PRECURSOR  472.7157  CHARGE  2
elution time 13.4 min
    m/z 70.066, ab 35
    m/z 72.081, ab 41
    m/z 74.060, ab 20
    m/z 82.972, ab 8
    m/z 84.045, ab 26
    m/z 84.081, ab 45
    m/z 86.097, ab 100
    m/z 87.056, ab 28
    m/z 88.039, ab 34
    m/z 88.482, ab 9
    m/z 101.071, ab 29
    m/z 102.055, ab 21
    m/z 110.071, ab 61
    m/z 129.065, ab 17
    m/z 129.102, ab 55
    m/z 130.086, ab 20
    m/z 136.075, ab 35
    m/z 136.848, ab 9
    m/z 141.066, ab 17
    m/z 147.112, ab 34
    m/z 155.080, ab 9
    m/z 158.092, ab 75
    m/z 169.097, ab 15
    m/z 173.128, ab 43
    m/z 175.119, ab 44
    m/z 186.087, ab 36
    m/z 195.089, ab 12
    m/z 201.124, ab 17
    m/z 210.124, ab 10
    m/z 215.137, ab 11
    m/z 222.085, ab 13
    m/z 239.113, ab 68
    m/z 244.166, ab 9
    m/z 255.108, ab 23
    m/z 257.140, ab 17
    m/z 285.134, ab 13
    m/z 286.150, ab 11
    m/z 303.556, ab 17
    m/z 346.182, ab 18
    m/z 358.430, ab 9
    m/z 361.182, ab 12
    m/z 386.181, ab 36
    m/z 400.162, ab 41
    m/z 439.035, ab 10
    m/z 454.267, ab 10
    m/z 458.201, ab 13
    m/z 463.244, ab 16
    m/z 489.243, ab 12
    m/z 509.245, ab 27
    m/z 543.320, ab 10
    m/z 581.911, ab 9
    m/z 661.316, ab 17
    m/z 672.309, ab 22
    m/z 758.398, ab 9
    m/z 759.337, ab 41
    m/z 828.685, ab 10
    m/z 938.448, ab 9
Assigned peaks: y1 175.119, y3 346.182, y4 509.245, y5 672.309, y6 759.337, b2 186.087, b3-H2O 255.108, a1 87.056, a2 158.092, imm. Y 136.075
Matches:
* NASYYGNR (99%)
PTMs: none; Formula: C40H57N13O14; Precursor error: +2.2 ppm; Matched intensity: 25%; Bonds covered: 5 of 7; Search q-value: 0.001

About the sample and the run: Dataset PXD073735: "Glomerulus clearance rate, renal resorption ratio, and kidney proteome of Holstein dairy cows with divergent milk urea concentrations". The specimen is from Bos taurus. Recorded for this sample: strain: German Holstein; material: kidney cortex and medulla; medium: total mixed ration, 15% crude protein. The peptides come from proteins digested with trypsin. The instrument used was Q Exactive HF.